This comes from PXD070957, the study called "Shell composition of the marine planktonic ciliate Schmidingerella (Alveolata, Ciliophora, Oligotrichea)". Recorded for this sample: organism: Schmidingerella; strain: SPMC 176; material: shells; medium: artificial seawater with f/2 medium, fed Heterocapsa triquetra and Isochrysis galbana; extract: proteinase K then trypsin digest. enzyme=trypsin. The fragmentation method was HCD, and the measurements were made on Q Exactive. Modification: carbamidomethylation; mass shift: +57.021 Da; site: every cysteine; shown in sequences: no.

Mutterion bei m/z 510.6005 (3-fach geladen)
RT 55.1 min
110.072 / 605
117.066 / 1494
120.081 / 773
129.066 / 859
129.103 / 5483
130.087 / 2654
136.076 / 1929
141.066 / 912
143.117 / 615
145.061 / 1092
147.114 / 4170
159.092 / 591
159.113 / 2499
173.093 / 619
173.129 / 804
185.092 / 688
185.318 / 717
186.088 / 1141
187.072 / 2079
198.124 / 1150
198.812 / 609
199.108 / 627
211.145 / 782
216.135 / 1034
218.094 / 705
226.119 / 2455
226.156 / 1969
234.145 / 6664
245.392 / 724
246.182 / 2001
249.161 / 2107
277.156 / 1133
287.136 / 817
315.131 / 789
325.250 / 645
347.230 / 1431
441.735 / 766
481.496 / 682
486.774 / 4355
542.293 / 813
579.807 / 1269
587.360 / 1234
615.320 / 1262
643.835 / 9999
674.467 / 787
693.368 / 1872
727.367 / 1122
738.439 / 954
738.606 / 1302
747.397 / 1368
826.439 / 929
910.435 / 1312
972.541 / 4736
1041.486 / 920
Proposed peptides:
1) GSVGAGEPKCPLMVK (confidence 99%)
Formula: C65H112N18O20S2 | Theoretical neutral mass: 1528.7742 Da | Mass error: +3.6 ppm | Explained intensity: 62% | Bond coverage: 9 of 14 | Cleavage: one end was not made by the enzyme | Order not shown by the fragments: G1-S2, G6-E7, P8-K9, P11-M13
Fragment ions:
  117.066 a2
  129.066 internal GA
  129.103 y1-H2O
  130.087 y1-NH3
  145.061 b2
  147.114 y1
  186.088 internal GAG
  187.072 internal GE
  211.145 internal PL
  216.135 a3
  226.119 b3-H2O
  226.156 internal PK
  246.182 y2
  315.131 internal GAGE
  486.774 y8^2+
  542.293 y9-H2O^2+
  579.807 y10^2+
  587.360 y5
  615.320 y11^2+
  643.835 y12^2+
  693.368 y13^2+
  727.367 internal PKCPLM
  747.397 y6
  972.541 y8